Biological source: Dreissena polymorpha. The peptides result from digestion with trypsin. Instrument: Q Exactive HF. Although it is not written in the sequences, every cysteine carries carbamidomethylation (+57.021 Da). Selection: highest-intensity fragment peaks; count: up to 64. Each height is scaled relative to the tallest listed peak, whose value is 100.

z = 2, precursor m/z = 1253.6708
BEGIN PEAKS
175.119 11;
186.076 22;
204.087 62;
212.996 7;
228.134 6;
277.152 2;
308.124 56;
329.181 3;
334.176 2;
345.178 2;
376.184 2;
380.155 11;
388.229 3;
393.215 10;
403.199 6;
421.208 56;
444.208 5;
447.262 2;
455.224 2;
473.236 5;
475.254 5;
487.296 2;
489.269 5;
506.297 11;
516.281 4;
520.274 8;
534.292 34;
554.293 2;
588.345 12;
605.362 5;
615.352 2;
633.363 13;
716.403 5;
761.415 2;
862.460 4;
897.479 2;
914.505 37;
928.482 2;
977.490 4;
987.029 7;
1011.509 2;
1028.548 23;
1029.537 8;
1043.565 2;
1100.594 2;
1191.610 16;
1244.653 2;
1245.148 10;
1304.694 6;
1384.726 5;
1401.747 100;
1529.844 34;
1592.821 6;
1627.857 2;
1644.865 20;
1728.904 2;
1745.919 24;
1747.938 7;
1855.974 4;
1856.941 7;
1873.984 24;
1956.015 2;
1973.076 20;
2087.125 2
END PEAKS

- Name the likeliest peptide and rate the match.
  SGYLIVQTDKPLYNPTQTVNVR [99%]

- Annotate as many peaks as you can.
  {"175.119": "y1+", "388.229": "y3+", "487.296": "y4+", "588.345": "y5+", "716.403": "y6+", "914.505": "y8+", "1028.548": "y9+", "1191.610": "y10+", "1304.694": "y11+", "1401.747": "y12+", "1529.844": "y13+", "1644.865": "y14+", "1745.919": "y15+", "1873.984": "y16+", "987.029": "y17++", "1043.565": "y18++", "308.124": "b3+", "421.208": "b4+", "534.292": "b5+", "633.363": "b6+", "761.415": "b7+", "862.460": "b8+", "977.490": "b9+", "1592.821": "b14+", "897.479": "y8-NH3+", "1384.726": "y12-NH3+", "1627.857": "y14-NH3+", "1728.904": "y15-NH3+", "1855.974": "y16-H2O+", "1856.941": "y16-NH3+", "928.482": "y16-H2O++", "1956.015": "y17-NH3+", "403.199": "b4-H2O+", "516.281": "b5-H2O+", "615.352": "b6-H2O+", "393.215": "a4+", "506.297": "a5+", "605.362": "a6+", "1244.653": "precursor-H2O++", "1245.148": "precursor-NH3++", "228.134": "internal-VQ", "277.152": "internal-YL", "329.181": "internal-VQT", "334.176": "internal-GYL", "345.178": "internal-TDK", "444.208": "internal-VQTD", "447.262": "internal-GYLI", "473.236": "internal-QTDK"}

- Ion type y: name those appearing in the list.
  y1, y3, y4, y5, y6, y8, y9, y10, y11, y12, y13, y14, y15, y16, y17 and y18.

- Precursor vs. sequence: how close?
  Theory gives m/z 1253.6686; the error is then +1.7 ppm.

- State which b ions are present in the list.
  b3, b4, b5, b6, b7, b8, b9 and b14.